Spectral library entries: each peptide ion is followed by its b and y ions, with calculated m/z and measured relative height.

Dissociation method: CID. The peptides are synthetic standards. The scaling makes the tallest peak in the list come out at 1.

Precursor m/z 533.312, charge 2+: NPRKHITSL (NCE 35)
(212.103,0.03)[b2] (219.134,0.14)[y2] (248.653,0.01)[b4^2] (317.183,0.02)[b5^2] (320.182,0.18)[y3] (368.204,0.22)[b3] (373.725,0.18)[b6^2] (424.248,0.92)[b7^2] (427.764,0.11)[y7^2] (433.266,0.10)[y4]
(467.764,0.64)[b8^2] (476.290,0.16)[y8^2] (496.299,1.00)[b4] (570.325,0.64)[y5] (633.358,0.36)[b5] (698.420,0.06)[y6] (746.442,0.89)[b6] (847.490,0.09)[b7] (854.521,0.03)[y7] (951.573,0.01)[y8]

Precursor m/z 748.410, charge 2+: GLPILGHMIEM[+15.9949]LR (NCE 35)
(268.166,0.02)[b3] (288.203,0.01)[y2] (381.250,0.05)[b4] (410.231,0.01)[b8^2] (435.238,0.03)[y3] (473.236,0.04)[y7^2] (494.334,0.04)[b5] (501.747,0.01)[y8^2] (551.355,0.02)[b6] (558.289,0.11)[y9^2]
(564.281,0.05)[y4] (604.812,0.01)[b11^2] (614.831,0.01)[y10^2] (661.354,0.01)[b12^2] (663.357,1.00)[y11^2] (677.365,0.08)[y5] (688.414,0.05)[b7] (719.899,0.02)[y12^2] (808.406,0.11)[y6] (819.455,0.05)[b8]
(932.539,0.04)[b9] (945.464,0.15)[y7] (1002.486,0.34)[y8] (1061.581,0.04)[b10] (1115.570,0.11)[y9] (1208.617,0.01)[b11] (1228.654,0.02)[y10] (1321.701,0.02)[b12] (1325.707,0.02)[y11]

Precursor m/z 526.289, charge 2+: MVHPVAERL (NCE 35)
(231.116,0.01)[b2] (233.118,0.01)[b4^2] (288.203,0.02)[y2] (294.179,0.01)[y5^2] (318.170,0.01)[b6^2] (342.706,0.10)[y6^2] (368.175,0.51)[b3] (411.235,0.73)[y7^2] (417.246,0.01)[y3] (460.742,0.07)[b8^2]
(460.769,0.07)[y8^2] (465.228,0.01)[b4] (488.283,0.04)[y4] (564.296,0.01)[b5] (587.351,0.05)[y5] (635.333,0.01)[b6] (684.404,1.00)[y6] (764.376,0.01)[b7] (821.463,0.07)[y7] (920.477,0.01)[b8]
(920.531,0.01)[y8]

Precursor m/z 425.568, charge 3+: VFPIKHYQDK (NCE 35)
(147.113,0.01)[y1] (247.144,0.12)[b2] (262.140,0.01)[y2] (277.134,0.01)[y4^2] (293.192,0.01)[b5^2] (345.664,0.01)[y5^2] (361.721,0.01)[b6^2] (390.198,0.01)[y3] (409.711,0.01)[y6^2] (457.281,0.01)[b4]
(466.253,0.01)[y7^2] (514.780,1.00)[y8^2] (553.262,0.01)[y4] (564.795,0.01)[b9^2] (585.376,0.01)[b5] (588.314,0.02)[y9^2] (690.321,0.01)[y5] (722.435,0.01)[b6] (818.416,0.01)[y6] (885.498,0.01)[b7]
(931.500,0.01)[y7]

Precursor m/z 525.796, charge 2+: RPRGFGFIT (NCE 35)
(233.150,0.07)[y2] (234.146,0.09)[b4^2] (254.161,0.15)[b2] (336.190,0.03)[b6^2] (380.218,0.05)[y3] (399.219,0.01)[y7^2] (409.725,0.50)[b7^2] (447.745,0.01)[y8^2] (466.267,1.00)[b8^2] (467.284,0.05)[b4]
(584.308,0.01)[y5] (614.352,0.01)[b5] (641.329,0.01)[y6] (671.374,0.01)[b6] (797.430,0.17)[y7] (818.442,0.21)[b7] (894.483,0.12)[y8] (931.526,0.18)[b8]